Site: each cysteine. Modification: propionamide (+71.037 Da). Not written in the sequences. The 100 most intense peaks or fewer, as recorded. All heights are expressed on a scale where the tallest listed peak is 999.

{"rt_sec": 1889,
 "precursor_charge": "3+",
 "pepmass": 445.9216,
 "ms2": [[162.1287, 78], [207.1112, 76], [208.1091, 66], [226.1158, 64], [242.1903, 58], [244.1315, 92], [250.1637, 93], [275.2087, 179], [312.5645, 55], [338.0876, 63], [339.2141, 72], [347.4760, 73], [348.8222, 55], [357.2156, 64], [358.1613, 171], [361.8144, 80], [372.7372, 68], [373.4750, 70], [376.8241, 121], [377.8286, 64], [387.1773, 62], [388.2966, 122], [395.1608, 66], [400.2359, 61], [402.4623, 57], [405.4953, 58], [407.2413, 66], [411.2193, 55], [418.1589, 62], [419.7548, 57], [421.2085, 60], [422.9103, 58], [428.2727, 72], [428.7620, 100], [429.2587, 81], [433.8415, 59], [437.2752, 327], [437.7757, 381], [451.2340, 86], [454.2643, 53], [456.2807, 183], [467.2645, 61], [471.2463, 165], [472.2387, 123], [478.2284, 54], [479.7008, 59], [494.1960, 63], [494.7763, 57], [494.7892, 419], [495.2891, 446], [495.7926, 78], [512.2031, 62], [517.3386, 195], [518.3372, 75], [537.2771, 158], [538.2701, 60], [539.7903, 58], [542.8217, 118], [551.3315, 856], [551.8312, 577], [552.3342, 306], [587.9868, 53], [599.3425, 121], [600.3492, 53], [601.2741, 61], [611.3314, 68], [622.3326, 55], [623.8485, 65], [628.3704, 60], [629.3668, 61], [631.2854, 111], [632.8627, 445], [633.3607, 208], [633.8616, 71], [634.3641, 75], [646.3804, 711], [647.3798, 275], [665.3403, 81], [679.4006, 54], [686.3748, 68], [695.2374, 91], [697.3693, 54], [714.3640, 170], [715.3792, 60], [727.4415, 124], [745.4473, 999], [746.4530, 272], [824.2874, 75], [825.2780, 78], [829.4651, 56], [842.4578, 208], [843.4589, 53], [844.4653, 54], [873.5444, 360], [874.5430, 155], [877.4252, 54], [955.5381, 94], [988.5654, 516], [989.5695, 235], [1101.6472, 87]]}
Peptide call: AYIN(+0.98)KVEELKK
Match probability: 0.99
Other candidates: none found
PTMs: deamidation on N4
Theoretical neutral mass: 1334.7446 Da
Precursor error: -1.2 ppm
Matched intensity: 66%
Bonds covered: 9 of 10
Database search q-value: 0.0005
Protein: Acyl-CoA-binding protein (DBI, P07108)
Taxon: Homo sapiens
Stretches of unproven order: none
Matched peaks:
207.1112 → a2
244.1315 → int. N(+0.98)K
250.1637 → y4-H2O(2+)
275.2087 → y2
357.2156 → int. IN(+0.98)K
358.1613 → int. VEE
388.2966 → y3
428.2727 → y7-H2O(2+)
428.7620 → y7-NH3(2+)
437.2752 → y7(2+)
456.2807 → int. IN(+0.98)KV
471.2463 → int. VEEL
472.2387 → int. N(+0.98)KVE
494.7892 → y8(2+)
495.2891 → y8(2+) iso1
495.7926 → y8(2+) iso2
517.3386 → y4
518.3372 → y4 iso1
542.8217 → y9-NH3(2+)
551.3315 → y9(2+)
551.8312 → y9(2+) iso1
552.3342 → y9(2+) iso2
628.3704 → y5-H2O
632.8627 → y10(2+)
633.3607 → y10(2+) iso1
633.8616 → y10(2+) iso2
634.3641 → y10(2+) iso3
646.3804 → y5
647.3798 → y5 iso1
727.4415 → y6-H2O
745.4473 → y6
746.4530 → y6 iso1
873.5444 → y7
874.5430 → y7 iso1
988.5654 → y8
989.5695 → y8 iso1
1101.6472 → y9

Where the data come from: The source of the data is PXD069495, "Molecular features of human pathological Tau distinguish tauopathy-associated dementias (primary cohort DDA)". The sample under study is from Homo sapiens. Conditions of this sample: material: cerebral cortex; clinical group: Alzheimer disease; extract: sarkosyl-insoluble fraction. Enzyme: trypsin. Mass spectrometer used: timsTOF Pro.